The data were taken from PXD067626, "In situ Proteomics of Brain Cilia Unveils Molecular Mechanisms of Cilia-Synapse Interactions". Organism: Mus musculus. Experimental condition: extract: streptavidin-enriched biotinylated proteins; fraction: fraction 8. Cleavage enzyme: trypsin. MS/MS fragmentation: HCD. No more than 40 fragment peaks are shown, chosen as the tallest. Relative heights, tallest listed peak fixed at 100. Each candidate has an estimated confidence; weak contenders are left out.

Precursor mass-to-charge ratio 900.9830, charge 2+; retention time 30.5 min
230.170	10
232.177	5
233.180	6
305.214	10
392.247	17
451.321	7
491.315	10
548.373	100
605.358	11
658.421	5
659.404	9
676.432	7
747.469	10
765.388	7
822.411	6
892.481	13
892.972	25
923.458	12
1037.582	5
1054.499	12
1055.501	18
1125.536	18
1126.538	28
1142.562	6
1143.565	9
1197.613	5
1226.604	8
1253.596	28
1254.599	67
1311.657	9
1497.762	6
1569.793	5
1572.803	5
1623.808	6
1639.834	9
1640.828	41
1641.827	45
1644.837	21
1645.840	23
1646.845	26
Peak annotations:
ion	m/z
y1 +K[+304.2071]	451.32
y2 +P	548.37
y3 +Q	676.43
y4 +A	747.47
b1 +[+304.2071]-S	392.25
b2 +V	491.32
b3 +N	605.36
b4 +C[+57.0215]	765.39
b5 +G	822.41
b6 +T	923.46
b7 +M	1054.50
b8 +A	1125.54
b9 +Q	1253.60
y3-H2O	658.42
y3-NH3	659.40
intact tag	305.21
Matches: {"[+304.2071]-SVNC[+57.0215]GTMAQPK[+304.2071]": "99%"}
Elemental formula: C63[13C]14H131N17[15N]4O23S2 | Precursor mass error: -0.3 ppm | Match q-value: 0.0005 | Protein: Septin-7 (Septin7, O55131) | Protein positions: 14-24 | Measured neutral mass: 1799.951 Da